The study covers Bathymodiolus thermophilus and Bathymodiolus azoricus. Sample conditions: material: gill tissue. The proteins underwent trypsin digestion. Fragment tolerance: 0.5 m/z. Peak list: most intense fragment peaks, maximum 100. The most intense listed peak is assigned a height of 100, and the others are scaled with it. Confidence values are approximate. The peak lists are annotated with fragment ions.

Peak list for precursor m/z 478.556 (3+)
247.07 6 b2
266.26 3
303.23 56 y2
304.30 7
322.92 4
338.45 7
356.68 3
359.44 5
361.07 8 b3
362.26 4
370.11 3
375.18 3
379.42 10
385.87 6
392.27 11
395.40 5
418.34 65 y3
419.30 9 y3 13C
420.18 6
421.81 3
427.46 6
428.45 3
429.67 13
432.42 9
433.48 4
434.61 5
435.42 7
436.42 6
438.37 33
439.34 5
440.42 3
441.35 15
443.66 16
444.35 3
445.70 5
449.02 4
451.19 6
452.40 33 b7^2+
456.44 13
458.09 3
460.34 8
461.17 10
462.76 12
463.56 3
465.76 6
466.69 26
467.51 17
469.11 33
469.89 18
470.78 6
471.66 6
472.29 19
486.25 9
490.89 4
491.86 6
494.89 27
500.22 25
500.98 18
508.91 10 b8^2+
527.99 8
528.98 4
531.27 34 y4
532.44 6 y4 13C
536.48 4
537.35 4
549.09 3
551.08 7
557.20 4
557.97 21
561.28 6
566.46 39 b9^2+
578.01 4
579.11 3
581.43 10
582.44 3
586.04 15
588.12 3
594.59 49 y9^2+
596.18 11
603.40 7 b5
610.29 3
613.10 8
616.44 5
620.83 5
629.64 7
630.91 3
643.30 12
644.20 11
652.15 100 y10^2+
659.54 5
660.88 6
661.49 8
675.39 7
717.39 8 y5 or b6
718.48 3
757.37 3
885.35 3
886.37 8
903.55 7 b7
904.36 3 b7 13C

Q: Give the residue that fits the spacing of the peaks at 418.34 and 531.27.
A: Taking the difference yields 112.93, in agreement with leucine or isoleucine (L/I), residue mass 113.08.

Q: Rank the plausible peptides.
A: MDNNKNWIDQR (99%)

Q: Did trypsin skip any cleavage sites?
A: Missed after K5; count 1.

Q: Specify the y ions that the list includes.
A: y2, y3, y4, y9 and y10.

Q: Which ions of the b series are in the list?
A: b2, b3, b5, b7, b8 and b9.